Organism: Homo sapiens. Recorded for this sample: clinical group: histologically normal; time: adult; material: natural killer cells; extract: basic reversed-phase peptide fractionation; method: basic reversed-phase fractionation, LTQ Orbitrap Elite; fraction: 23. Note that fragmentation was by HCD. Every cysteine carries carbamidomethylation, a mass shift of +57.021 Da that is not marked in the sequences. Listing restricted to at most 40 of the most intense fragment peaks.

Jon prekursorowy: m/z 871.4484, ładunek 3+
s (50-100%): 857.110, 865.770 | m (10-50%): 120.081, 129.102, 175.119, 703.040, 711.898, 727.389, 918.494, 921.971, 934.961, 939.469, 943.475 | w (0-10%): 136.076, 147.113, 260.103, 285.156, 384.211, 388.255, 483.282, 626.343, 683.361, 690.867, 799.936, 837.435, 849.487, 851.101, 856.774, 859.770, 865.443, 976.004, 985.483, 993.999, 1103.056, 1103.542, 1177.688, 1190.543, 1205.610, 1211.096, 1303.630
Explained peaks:
| m/z | ion |
|---|---|
| 175.119 | y1 +R |
| 626.343 | y5 |
| 727.389 | y6 +T |
| 939.469 | y8 +PD |
| 711.898 | y12^2 |
| 918.494 | y16^2 |
| 976.004 | y17^2 +D |
| 1190.543 | b10 |
| 1303.630 | b11 +L |
| 837.435 | b14^2 +LTR |
| 943.475 | b16^2 +PD |
| 993.999 | b17^2 +T |
| 1103.056 | y19-NH3^2 |
| 260.103 | b2-H2O |
| 934.961 | b16-NH3^2 |
| 985.483 | b17-NH3^2 |
| 1211.096 | b21-NH3^2 |
| 865.443 | precursor-H2O^3 |
| 865.770 | precursor-NH3^3 |
| 285.156 | int(GNL) |
| 120.081 | Imm-F |
Likeliest peptide: [Carbamyl]-SFIDRDGNLELLTRPDTPPWAR - good
Modifications: carbamylation on the N-terminus | Theoretical neutral mass: 2611.3143 Da | Explained intensity: 62% | Measured neutral mass: 2611.323 Da | Order not fixed by the main ion series: S1-R5, G7-E10, L12-R14, P15-D16, P18-A21